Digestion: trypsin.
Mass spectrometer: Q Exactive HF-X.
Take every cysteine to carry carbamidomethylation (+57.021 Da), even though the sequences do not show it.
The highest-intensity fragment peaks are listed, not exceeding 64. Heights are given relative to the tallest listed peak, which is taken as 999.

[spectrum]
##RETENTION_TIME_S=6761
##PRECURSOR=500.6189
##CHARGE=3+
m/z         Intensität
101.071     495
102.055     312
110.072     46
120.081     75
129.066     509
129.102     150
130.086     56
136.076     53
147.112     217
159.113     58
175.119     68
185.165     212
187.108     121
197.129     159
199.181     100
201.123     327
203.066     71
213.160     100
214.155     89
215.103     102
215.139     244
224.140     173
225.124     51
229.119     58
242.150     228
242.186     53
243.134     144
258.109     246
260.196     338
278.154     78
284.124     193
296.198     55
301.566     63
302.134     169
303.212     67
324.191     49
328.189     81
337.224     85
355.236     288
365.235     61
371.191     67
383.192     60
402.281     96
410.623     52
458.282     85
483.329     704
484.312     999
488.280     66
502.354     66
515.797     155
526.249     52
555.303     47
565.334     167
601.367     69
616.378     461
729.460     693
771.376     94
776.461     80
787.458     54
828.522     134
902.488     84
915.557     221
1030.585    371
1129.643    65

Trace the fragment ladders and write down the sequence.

Precursor: m/z 500.6189; charge: 3+; neutral mass: 1498.835 Da.

y series (read from the C-terminus; start 19.018, water plus a proton):
y1 147.112: +128.094 = K
y2 303.212: +156.100 = R
y3 402.281: +99.069 = V
y5 616.378: +214.097 = tentatively D + V, order unknown
y6 729.460: +113.082 = L/I
y7 828.522: +99.062 = V
y8 915.557: +87.035 = S
y9 1030.585: +115.028 = D
y10 1129.643: +99.058 = V
End of the y ladder to MH+: 370.20 = a gap of unknown composition

b ladder (N-terminus first), start = proton (1.007):
b? 129.066: +128.059 = tentatively Q, or A + G, order unknown
b? 258.109: +129.043 = E
b? 371.191: +113.082 = L/I

From these steps alone: [gap 128.059]ELVDSVL[gap 214.097]VRK. Read L as L or I.

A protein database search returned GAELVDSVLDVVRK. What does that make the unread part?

GA accounts for the 128.059 gap (calc. 128.059).
DV accounts for the 214.097 gap (calc. 214.095).
Peptide mass: 1498.836 Da (calculated).

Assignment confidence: 99%
Identified fragments: 101.071 [a2]; 102.055 [imm(E)]; 129.066 [b2]; 129.102 [y1-H2O]; 130.086 [y1-NH3]; 147.112 [y1]; 258.109 [b3]; 284.124 [VDS-H2O internal]; 302.134 [VDS internal]; 303.212 [y2]; 365.235 [y6++]; 371.191 [b4]; 402.281 [y3]; 458.282 [y8++]; 515.797 [y9++]; 565.334 [y10++]; 616.378 [y5]; 729.460 [y6]; 828.522 [y7]; 915.557 [y8]; 1030.585 [y9]; 1129.643 [y10]